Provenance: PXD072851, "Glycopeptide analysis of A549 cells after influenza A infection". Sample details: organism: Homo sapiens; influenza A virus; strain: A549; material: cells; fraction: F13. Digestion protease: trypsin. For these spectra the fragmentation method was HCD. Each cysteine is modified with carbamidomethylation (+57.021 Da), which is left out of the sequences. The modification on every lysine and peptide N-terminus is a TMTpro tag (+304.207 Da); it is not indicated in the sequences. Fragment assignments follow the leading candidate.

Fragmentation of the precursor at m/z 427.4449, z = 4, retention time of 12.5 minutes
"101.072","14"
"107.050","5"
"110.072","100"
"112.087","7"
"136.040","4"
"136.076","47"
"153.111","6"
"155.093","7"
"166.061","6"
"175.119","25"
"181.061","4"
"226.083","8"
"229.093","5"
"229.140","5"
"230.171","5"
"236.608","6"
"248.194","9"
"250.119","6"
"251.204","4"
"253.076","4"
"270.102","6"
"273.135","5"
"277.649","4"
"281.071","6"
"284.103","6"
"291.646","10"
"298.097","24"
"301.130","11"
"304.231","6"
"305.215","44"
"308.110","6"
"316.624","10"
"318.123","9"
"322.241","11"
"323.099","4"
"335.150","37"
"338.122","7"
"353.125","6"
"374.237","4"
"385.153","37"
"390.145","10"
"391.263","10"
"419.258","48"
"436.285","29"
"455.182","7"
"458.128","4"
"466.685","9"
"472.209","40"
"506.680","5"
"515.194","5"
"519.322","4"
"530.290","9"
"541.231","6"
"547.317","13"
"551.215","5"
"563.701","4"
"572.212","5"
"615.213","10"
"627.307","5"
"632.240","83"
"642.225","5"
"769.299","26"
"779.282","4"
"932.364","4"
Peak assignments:
m/z 101.072: imm Q
m/z 110.072: imm H
m/z 112.087: imm R-NH3
m/z 136.076: imm Y
m/z 175.119: y1
m/z 229.093: internal-NN
m/z 236.608: y3++
m/z 270.102: internal-HC-CO
m/z 273.135: internal-YH-CO
m/z 298.097: internal-HC
m/z 301.130: internal-YH
m/z 305.215: whole tag
m/z 308.110: y4-NH3++
m/z 316.624: y4++
m/z 318.123: y2-NH3
m/z 335.150: y2
m/z 385.153: y5++
m/z 391.263: a1
m/z 419.258: b1
m/z 455.182: y3-NH3
m/z 458.128: internal-CHC
m/z 466.685: y6++
m/z 472.209: y3
m/z 515.194: y7-NH3++
m/z 519.322: a2
m/z 530.290: b2-NH3
m/z 547.317: b2
m/z 572.212: y8-NH3++
m/z 615.213: y4-NH3
m/z 632.240: y4
m/z 769.299: y5
m/z 932.364: y6
Match: NQNNYHCHCR (confidence 99%)
PTMs: only the fixed ones
Molecular formula: C62[13C]7H104N24[15N]2O21S2
Monoisotopic mass: 1705.7486 Da
Cleavages seen: 8 of 9
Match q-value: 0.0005
Protein match: Sialidase-1 (NEU1, Q99519)
Position in protein: 281-290
Precursor neutral mass: 1705.750 Da
Residues whose order the peaks leave open: none